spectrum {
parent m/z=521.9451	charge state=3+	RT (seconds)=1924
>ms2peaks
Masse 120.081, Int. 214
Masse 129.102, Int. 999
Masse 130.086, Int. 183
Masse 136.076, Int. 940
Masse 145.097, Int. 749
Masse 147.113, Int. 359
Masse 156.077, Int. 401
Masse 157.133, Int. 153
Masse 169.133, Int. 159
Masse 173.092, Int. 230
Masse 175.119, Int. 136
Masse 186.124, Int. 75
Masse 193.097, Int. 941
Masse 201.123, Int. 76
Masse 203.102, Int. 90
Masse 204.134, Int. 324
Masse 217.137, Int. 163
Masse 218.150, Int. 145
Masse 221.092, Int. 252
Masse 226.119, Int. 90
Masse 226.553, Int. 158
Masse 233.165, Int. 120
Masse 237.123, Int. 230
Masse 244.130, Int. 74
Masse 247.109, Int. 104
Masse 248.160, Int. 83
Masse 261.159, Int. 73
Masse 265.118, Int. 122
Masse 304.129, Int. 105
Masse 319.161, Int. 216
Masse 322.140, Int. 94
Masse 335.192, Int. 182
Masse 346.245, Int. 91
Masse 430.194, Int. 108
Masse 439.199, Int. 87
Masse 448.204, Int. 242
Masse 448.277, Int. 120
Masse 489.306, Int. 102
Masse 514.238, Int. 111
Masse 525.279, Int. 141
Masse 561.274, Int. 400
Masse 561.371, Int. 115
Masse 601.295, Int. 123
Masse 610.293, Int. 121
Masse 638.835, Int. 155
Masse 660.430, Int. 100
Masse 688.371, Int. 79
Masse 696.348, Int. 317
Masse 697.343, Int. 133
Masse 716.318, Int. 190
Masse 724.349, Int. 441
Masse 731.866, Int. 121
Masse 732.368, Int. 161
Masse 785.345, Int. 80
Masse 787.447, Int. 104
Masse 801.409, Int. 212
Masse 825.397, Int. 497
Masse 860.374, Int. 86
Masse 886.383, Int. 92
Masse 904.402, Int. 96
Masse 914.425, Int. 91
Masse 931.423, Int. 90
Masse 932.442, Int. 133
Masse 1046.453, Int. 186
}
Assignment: RVESEDSTVLISTK, good, 90%
Modified residues: none
Calculated monoisotopic mass: 1562.8152 Da
Error: -1.1 ppm
Intensity explained: 21%
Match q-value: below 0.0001
Residues the ladder does not order: R1-E5, S7-T8, V9-L10
Peaks accounted for: 147.113 -> y1, 248.160 -> y2, 335.192 -> y3, 448.277 -> y4, 660.430 -> y6, 601.295 -> b5, 716.318 -> b6, 904.402 -> b8, 129.102 -> y1-18, 130.086 -> y1-17, 120.081 -> b2-17^2, 785.345 -> b7-18, 886.383 -> b8-18

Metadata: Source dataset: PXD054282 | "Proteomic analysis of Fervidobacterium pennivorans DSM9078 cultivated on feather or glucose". This sample is of Fervidobacterium pennivorans DSM 9078 origin. Sample conditions: strain: DSM 9078; genome: CP003260. Protease used: trypsin. Measurements were performed with Orbitrap Exploris 480 as the instrument.